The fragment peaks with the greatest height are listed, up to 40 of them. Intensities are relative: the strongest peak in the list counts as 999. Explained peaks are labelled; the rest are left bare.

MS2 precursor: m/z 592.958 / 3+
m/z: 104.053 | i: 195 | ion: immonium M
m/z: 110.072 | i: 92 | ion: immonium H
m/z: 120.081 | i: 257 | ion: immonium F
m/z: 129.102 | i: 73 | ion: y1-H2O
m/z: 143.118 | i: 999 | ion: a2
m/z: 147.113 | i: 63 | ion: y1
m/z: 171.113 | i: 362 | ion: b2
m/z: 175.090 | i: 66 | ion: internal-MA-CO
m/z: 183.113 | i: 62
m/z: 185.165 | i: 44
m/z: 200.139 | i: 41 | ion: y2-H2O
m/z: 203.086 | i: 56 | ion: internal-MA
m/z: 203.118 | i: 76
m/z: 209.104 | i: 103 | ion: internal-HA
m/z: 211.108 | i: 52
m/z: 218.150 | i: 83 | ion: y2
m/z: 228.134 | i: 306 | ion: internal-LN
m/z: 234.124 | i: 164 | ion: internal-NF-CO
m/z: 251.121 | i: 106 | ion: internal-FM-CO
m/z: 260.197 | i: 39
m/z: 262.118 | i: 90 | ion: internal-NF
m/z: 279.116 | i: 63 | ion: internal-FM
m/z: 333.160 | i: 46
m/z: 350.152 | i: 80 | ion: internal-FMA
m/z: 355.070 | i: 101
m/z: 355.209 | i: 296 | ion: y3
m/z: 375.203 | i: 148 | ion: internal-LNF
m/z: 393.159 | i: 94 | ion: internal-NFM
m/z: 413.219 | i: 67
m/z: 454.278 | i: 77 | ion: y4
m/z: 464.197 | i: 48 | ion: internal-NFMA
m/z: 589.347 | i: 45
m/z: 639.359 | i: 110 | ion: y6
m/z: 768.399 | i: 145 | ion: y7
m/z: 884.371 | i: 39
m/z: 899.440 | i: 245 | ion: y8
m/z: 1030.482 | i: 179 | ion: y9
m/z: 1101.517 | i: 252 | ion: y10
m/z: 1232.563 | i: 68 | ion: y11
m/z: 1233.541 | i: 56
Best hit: AVLNFMAMMENAVHAK
Confidence in the match: 99%
Competing matches: none
Theoretical neutral mass: 1775.8521 Da | Intensity explained: 89% | Cleavages seen: 11 of 15 | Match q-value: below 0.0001 | Measured neutral mass: 1775.852 Da

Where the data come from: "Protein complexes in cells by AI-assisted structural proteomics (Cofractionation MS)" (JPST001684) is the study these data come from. Organism: Bacillus subtilis subsp. subtilis str. 168. Recorded for this sample: strain: 168. The peptides result from digestion with trypsin. Spectra from Q Exactive.